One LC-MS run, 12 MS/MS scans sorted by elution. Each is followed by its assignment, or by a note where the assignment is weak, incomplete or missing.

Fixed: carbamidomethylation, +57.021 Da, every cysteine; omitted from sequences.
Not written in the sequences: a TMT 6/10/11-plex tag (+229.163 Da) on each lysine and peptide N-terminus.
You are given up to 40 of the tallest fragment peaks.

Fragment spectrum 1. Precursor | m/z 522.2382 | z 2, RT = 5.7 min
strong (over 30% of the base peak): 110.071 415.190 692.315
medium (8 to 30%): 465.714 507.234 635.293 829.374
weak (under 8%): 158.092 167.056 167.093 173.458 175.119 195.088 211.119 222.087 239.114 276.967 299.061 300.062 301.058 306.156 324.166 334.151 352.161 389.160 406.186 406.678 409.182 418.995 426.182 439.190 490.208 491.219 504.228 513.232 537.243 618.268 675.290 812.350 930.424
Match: unidentified

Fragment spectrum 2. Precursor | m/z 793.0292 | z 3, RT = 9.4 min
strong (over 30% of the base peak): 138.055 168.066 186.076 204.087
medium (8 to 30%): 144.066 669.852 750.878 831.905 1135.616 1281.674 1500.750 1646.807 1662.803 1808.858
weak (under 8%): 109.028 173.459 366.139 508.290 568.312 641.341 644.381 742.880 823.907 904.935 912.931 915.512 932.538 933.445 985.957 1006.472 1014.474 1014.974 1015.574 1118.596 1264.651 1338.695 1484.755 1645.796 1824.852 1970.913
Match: unassigned

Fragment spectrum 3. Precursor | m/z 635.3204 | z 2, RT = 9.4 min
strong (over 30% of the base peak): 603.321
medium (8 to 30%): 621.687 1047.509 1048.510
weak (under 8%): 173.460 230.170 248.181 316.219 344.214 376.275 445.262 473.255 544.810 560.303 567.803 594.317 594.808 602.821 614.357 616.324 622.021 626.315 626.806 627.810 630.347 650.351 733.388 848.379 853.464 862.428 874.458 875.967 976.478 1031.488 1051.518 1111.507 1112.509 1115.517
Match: unknown

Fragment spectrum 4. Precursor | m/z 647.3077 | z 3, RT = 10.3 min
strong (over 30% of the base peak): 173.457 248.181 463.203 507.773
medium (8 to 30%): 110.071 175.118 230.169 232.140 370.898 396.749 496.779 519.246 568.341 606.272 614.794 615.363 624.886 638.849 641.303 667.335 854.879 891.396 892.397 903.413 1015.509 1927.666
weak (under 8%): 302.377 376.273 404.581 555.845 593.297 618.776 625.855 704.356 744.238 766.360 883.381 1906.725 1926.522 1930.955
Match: unknown

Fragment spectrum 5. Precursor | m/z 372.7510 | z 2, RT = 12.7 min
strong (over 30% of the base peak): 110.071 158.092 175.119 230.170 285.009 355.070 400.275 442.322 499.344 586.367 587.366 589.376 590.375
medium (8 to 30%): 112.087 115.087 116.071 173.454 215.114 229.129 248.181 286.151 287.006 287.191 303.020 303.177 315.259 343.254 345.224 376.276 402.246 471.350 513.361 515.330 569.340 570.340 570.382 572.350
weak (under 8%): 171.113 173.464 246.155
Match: unknown

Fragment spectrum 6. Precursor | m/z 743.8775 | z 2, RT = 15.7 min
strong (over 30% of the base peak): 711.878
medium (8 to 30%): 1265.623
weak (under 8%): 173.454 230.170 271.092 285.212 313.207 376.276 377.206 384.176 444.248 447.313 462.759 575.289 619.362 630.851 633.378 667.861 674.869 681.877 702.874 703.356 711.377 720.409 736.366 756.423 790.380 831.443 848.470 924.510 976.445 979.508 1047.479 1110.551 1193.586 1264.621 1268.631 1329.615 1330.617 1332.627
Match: M(ox)MMQSGEAK
Conf.: highly likely
Annotated peaks:
711.878 → parent-CH4SO²⁺
230.170 → whole tag
720.409 → y5
376.276 → y1
447.313 → y2
1110.551 → y8
848.470 → y6
979.508 → y7
633.378 → y4
976.445 → b7-CH4SO
575.289 → b3-CH4SO
444.248 → b2-CH4SO
377.206 → b1
1047.479 → b8-CH4SO
831.443 → y6-NH3
790.380 → b5-CH4SO

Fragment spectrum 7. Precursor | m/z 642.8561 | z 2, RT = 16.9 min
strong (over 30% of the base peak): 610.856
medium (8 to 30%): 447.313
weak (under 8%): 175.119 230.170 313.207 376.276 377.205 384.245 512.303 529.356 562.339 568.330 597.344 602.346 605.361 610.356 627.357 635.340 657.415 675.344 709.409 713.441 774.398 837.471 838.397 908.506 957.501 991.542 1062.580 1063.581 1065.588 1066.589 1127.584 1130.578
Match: M(ox)AQFDAK
Conf.: highly likely
Annotated peaks:
610.856 → parent-CH4SO²⁺
447.313 → y2
774.398 → b5-CH4SO
230.170 → whole tag
908.506 → y6
376.276 → y1
709.409 → y4
838.397 → b5
837.471 → y5
377.205 → b1
562.339 → y3
512.303 → b3-CH4SO
384.245 → b2-CH4SO

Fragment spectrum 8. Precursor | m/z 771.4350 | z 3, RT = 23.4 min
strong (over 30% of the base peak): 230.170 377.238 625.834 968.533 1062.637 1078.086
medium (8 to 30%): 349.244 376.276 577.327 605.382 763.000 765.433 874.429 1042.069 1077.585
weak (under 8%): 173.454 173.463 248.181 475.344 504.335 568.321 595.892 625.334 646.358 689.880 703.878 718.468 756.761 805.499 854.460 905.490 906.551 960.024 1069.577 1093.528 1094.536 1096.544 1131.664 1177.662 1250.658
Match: unidentified

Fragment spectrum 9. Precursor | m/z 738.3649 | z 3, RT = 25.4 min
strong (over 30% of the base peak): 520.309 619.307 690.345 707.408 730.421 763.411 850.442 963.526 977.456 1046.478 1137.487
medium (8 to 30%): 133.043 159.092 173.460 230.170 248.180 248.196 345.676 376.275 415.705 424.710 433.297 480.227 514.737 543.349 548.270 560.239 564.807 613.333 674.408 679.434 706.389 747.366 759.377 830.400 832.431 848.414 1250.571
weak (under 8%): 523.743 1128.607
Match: no reliable match

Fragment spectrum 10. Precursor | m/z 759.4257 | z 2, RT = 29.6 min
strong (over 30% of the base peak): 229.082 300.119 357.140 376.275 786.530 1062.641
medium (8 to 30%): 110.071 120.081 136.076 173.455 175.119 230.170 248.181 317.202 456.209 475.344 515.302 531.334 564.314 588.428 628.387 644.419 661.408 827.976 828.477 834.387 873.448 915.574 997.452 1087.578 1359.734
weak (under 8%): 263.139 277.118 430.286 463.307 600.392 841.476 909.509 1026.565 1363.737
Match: no peptide assigned

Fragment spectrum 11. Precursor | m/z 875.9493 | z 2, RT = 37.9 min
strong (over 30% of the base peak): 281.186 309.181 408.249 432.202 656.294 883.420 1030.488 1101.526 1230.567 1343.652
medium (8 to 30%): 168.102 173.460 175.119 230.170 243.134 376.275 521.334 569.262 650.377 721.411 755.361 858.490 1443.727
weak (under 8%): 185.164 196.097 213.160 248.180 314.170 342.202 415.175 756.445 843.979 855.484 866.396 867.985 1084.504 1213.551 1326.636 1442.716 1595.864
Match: no reliable match

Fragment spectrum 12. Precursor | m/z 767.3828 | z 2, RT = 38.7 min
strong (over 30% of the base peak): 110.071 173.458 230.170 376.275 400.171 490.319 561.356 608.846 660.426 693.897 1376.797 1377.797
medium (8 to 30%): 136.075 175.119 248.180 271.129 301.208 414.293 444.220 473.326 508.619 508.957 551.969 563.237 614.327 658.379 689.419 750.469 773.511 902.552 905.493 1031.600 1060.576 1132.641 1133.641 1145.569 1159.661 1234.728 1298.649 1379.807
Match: none found

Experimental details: Sample species: Homo sapiens. Conditions of this sample: material: sperm from semen; clinical group: normal. The peptides come from proteins digested with trypsin. Fragment spectra were generated by HCD and measured on Orbitrap Fusion.